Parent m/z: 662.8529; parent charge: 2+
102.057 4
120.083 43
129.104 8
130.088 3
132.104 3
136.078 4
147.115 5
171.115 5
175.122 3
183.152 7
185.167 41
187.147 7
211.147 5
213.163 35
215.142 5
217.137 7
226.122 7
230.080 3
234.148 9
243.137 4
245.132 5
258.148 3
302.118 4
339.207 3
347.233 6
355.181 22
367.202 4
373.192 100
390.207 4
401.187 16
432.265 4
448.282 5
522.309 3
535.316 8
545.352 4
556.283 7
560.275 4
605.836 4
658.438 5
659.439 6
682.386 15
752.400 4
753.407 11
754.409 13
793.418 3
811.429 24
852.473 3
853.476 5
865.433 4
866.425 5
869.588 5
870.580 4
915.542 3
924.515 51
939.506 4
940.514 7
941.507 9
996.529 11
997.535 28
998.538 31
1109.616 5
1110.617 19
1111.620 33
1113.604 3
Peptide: FN[-17.0265]GVIEFSTLSK, likely
Neutral mass: 1323.691 Da
What each peak is: 373.192 -> a(4) | 924.515 -> y(8) | 120.083 -> immonium F | 811.429 -> y(7) | 401.187 -> b(4) | 682.386 -> y(6) | 234.148 -> y(2) | 535.316 -> y(5) | 129.104 -> y(1)-H2O | 347.233 -> y(3) | 147.115 -> y(1) | 448.282 -> y(4) | 367.202 -> internal-N[-17.0265]GVI | 390.207 -> internal-IEF | 102.057 -> immonium E | 302.118 -> b(3) | 793.418 -> y(7)-H2O | 130.088 -> y(1)-NH3

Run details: Recorded for this sample: material: bacterial cells; medium: meat simulation medium; time: exponential growth phase. The proteins had been digested by trypsin. The fragmentation method was HCD, and the measurements were made on Q Exactive HF-X.